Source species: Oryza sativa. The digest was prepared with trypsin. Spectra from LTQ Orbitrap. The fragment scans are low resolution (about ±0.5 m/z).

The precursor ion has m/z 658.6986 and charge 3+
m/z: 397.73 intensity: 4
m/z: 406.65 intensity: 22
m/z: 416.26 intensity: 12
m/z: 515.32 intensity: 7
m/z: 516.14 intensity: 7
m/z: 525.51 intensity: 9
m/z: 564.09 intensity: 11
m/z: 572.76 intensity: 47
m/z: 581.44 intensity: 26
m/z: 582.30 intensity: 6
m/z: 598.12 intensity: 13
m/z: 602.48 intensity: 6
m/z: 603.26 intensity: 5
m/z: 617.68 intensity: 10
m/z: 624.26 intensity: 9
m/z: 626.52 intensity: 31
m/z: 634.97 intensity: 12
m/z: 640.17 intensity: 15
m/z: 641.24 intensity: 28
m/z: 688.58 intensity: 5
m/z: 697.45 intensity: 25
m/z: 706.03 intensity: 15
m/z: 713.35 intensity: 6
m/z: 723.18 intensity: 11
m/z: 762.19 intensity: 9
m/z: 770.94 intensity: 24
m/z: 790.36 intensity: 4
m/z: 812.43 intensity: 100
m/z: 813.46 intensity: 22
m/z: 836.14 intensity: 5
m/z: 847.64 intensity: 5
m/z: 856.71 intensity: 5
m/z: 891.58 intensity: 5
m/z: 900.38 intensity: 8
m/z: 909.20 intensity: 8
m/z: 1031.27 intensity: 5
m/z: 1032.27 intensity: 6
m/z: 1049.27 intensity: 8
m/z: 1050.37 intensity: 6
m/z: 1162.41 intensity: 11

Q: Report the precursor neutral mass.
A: 1973.074 Da, the result of (m/z minus 1.00728) times 3.

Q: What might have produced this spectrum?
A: GVYNFAAGPATLPLSVLQR [very strong, 99%]

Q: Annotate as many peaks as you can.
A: 406.65: y7^2; 416.26: y3; 515.32: y4; 525.51: b11^2; 564.09: b5-NH3; 572.76: b12-H2O^2; 581.44: b5 or b12^2; 598.12: y11^2; 602.48: y5; 624.26: a6; 626.52: y12^2; 688.58: y14-H2O^2; 697.45: y14^2 or y6-H2O; 723.18: b7; 770.94: y15^2 or b16-H2O^2; 812.43: y7; 813.46: y7 M+1; 891.58: b18-H2O^2; 909.20: y17^2; 1049.27: b11; 1050.37: b11 M+1; 1162.41: b12